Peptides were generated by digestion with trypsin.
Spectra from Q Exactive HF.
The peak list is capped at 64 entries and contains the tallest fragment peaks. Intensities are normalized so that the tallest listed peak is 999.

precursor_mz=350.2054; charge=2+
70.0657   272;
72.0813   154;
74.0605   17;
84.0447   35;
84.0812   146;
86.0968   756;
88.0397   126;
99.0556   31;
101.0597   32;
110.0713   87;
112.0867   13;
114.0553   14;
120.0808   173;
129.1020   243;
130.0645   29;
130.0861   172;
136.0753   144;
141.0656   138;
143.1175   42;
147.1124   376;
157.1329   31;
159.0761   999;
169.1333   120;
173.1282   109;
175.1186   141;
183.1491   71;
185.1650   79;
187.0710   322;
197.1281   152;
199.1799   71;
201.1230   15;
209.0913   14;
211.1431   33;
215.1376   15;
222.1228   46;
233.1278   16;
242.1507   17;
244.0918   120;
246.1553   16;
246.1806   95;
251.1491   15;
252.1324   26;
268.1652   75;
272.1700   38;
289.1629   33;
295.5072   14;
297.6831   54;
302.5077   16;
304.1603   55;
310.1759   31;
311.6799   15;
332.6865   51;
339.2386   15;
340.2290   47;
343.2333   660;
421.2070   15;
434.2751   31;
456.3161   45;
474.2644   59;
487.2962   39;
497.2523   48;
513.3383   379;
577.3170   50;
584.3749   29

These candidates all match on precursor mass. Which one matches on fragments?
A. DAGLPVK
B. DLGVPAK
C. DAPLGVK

Best fit: A

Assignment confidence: firm, 99%
Assigned peaks: {"y1": 147.11, "y2": 246.18, "y3": 343.23, "y4": 456.32, "y5": 513.34, "y6": 584.37, "b2": 187.07, "b3": 244.09, "y1-H2O": 129.10, "y1-NH3": 130.09, "a1": 88.04, "a2": 159.08, "internal PV-CO": 169.13, "internal LP-CO": 183.15, "internal PV": 197.13, "internal LP": 211.14, "internal AGL": 242.15, "internal GLP": 268.17, "P immonium": 70.07, "V immonium": 72.08, "K-NH3 immonium": 84.08, "L/I immonium": 86.10}